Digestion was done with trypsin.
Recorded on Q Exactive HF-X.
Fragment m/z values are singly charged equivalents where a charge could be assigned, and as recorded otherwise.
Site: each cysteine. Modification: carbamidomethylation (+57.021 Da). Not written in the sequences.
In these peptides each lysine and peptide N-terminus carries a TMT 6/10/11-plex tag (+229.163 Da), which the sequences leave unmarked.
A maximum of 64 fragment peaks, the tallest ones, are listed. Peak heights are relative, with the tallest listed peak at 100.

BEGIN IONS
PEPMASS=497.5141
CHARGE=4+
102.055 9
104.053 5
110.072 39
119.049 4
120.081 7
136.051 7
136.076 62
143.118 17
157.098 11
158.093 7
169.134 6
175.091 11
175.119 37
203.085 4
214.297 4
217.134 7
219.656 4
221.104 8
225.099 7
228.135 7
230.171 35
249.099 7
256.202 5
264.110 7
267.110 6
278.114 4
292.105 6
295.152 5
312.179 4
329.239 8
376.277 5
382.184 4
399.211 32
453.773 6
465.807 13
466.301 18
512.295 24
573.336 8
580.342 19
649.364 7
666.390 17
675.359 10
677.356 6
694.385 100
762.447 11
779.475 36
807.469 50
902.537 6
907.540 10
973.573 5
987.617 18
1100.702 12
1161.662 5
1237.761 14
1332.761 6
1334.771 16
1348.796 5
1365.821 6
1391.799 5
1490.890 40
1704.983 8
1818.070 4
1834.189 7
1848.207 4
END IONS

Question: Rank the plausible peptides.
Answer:
- VHNNIVYNEYISHR | 99%

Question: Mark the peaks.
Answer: 175.12 y1, 312.18 y2, 399.21 y3, 512.30 y4, 675.36 y5, 329.24 b1, 466.30 b2, 580.34 b3, 694.39 b4, 807.47 b5, 453.77 b6²⁺, 158.09 y1-NH3, 295.15 y2-NH3, 382.18 y3-NH3, 677.36 b4-NH3, 666.39 a4, 779.48 a5, 225.10 internal SH, 228.14 internal NI, 278.11 internal YN, 102.06 imm(E), 110.07 imm(H), 136.08 imm(Y), 230.17 cleaved tag